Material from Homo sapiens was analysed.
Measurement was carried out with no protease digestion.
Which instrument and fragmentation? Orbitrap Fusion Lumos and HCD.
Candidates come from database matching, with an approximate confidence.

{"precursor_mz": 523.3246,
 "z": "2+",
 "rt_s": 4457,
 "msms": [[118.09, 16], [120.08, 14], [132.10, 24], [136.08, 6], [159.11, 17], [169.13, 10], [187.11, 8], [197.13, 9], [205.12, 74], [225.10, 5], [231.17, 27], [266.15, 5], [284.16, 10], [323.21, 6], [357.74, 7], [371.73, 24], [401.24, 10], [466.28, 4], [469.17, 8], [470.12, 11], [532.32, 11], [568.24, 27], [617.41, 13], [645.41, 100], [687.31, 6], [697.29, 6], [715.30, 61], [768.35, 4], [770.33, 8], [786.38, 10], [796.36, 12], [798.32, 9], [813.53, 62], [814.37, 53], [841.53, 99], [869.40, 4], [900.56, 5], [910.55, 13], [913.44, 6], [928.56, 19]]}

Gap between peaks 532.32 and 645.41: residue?
That is a gap of 113.09, so it matches leucine or isoleucine (L/I) (residue mass 113.08).

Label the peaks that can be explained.
645.41 is b5, 841.53 is b7, 205.12 is y2, 813.53 is a7, 371.73 is b6++, 928.56 is b8, 118.09 is y1, 910.55 is b8-H2O, 617.41 is a5, 532.32 is b4, 169.13 is PV-CO internal, 401.24 is y4, 284.16 is PVS internal, 197.13 is PV internal, 187.11 is y2-H2O, 136.08 is immonium Y, 323.21 is b5++, 900.56 is a8, 266.15 is PVS-H2O internal

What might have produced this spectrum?
YRVILPVSV
Reliability: 0.99
Next best: none found
Looks chimeric with: SHDEVFVVL (2+, m/z 522.77): 132.10 is y1, 225.10 is b2, 231.17 is y2, 469.17 is b4, 568.24 is b5, 715.30 is b6, 814.37 is b7, 913.44 is b8